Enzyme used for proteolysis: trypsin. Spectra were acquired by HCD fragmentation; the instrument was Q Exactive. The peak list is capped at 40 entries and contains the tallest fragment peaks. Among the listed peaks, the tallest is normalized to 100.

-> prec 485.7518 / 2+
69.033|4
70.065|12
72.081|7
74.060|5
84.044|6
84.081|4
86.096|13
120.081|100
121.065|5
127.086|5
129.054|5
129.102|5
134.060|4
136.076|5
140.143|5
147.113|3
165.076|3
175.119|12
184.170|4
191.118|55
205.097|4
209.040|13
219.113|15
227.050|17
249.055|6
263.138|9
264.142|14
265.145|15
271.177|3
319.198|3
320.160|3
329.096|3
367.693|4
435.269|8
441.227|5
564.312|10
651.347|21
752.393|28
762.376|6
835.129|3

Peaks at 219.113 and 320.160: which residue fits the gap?
Between the peaks lies a gap of 101.047, matching threonine (T), for which the residue mass is 101.048.

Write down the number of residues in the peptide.
8 amino acid residues.

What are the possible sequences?
AFTSEFIR, very strong, 99%

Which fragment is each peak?
74.060  imm(T)
84.044  imm(E-H2O)
86.096  imm(L/I)
120.081  imm(F)
175.119  y1
191.118  a2
219.113  b2
271.177  y2-NH3
320.160  b3
367.693  y6-H2O++
435.269  y3
441.227  y7-H2O++
564.312  y4
651.347  y5
752.393  y6

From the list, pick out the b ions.
b2 and b3.

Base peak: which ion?
It is imm(F) at m/z 120.081: the immonium ion of phenylalanine.

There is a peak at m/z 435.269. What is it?
The ion observed at m/z 435.269 is y3. It represents the last 3 residues (FIR), charge 1+.

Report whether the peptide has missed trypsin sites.
None present.